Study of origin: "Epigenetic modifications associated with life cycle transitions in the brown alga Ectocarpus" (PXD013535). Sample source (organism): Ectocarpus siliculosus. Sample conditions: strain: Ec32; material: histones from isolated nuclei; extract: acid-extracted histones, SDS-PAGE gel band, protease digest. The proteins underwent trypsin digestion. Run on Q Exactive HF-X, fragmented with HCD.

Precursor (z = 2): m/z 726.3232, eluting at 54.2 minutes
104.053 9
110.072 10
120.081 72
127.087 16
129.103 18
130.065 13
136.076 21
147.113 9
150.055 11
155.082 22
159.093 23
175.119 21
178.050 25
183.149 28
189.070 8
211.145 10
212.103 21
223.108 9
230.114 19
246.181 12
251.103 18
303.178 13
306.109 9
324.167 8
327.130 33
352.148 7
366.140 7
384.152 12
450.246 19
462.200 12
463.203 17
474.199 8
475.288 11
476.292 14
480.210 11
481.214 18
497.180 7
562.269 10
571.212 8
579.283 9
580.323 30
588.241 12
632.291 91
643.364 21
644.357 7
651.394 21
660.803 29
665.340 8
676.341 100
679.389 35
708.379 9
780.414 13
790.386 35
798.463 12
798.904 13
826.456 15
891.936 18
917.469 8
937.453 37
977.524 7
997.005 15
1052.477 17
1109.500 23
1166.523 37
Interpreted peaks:
175.119,y1 +R
303.178,y2 +Q
450.246,y3 +F
676.341,y5 +PE
790.386,y6 +N
937.453,y7 +F
1052.477,y8 +D
1109.500,y9 +G
1166.523,y10 +G
632.291,y11^2 +P
660.803,y12^2 +G
189.070,b2 +MG
497.180,b6-H2O
127.087,GP-CO internal
155.082,GP internal
212.103,NP internal
327.130,PGGD internal
474.199,DFNP internal
588.241,PGGDFN internal
104.053,imm M
120.081,imm F
Peptide: MGPGGDFNPEFQR
Conf.: firm
Modified residues: none; Monoisotopic mass: 1450.6299 Da; Error: +1.3 ppm; Matched intensity: 51%; Cleavages seen: 11 of 12; Organism: Ectocarpus siliculosus